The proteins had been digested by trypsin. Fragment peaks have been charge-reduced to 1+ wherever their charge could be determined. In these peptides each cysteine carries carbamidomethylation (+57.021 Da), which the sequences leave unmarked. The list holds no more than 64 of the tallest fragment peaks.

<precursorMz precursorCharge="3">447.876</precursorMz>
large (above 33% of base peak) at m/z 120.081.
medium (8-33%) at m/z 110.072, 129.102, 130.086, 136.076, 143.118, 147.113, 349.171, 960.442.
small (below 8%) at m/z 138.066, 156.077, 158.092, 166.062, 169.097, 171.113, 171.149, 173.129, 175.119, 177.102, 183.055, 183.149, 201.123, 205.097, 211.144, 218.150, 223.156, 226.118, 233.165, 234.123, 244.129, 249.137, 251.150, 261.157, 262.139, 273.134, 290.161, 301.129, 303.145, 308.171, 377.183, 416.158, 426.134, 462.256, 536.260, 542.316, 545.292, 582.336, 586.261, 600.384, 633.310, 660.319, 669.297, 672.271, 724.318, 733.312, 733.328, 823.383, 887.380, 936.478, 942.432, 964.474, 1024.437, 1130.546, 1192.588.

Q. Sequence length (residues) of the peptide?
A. 11 residues in total.

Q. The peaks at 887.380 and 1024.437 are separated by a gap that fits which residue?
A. The distance between the peaks is 137.057, which fits the residue mass of histidine (H), 137.059.

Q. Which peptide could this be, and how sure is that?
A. FGIHYDM[+15.9949]LSDK - 99%

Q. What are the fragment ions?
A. y1 +K (147.113), y2 +D (262.139), y3 +S (349.171), y4 +L (462.256), y6 +DM[+15.9949] (724.318), y7 +Y (887.380), y8 +H (1024.437), b2 +FG (205.097), b6 (733.328), y1-H2O (129.102), y1-NH3 (130.086), y2-H2O (244.129), y5-CH4SO (545.292), y6-CH4SO (660.319), y7-CH4SO (823.383), y8-CH4SO (960.442), y10-CH4SO (1130.546), a2 (177.102), internal GI-CO (143.118), internal GI (171.113), internal LS-CO (173.129), internal LS (201.123), internal IH-CO (223.156), internal IH (251.150), internal HY-CO (273.134), internal HY (301.129), internal GIH (308.171), internal HYD (416.158), internal YDM[+15.9949] (426.134), Imm-H (110.072), Imm-F (120.081), Imm-Y (136.076)

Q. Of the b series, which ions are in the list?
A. b2 and b6.

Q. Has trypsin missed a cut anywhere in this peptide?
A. No.

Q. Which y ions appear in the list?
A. y1, y2, y3, y4, y6, y7 and y8.